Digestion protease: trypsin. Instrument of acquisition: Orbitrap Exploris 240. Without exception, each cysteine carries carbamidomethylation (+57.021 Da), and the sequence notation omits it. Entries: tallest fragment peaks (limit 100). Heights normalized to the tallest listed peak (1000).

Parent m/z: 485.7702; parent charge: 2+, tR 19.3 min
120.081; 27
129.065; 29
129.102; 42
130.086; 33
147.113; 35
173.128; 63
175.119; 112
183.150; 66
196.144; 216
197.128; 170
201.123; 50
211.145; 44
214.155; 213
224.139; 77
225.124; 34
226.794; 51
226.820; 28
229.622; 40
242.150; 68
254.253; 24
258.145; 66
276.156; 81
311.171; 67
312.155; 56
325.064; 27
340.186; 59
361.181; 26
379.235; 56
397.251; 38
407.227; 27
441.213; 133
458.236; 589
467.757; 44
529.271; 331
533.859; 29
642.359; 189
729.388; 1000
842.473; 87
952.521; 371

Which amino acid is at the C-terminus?
That is arginine (R).

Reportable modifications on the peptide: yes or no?
No.

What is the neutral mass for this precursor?
969.526 Da, calculated as (m/z − 1.00728) × 2.

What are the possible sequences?
#1 QLSLAPGER (99%)

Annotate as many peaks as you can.
  173.128 int. LS-CO
  175.119 y(1)
  201.123 int. LS
  214.155 a(2)
  224.139 b(2)-H2O
  225.124 b(2)-NH3
  229.622 y(4)^2
  242.150 b(2)
  311.171 b(3)-H2O
  312.155 b(3)-NH3
  361.181 y(3)
  441.213 y(4)-NH3
  458.236 y(4)
  529.271 y(5)
  642.359 y(6)
  729.388 y(7)
  842.473 y(8)

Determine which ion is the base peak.
That's y(7) at m/z 729.388, in other words the last 7 residues (SLAPGER), charge 1+.

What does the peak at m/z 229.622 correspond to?
The annotation at m/z 229.622 is y(4)^2, which stands for the last 4 residues (PGER), charge 2+.

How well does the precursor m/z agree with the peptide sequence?
The error is +1.5 ppm, given a calculated m/z of 485.7694.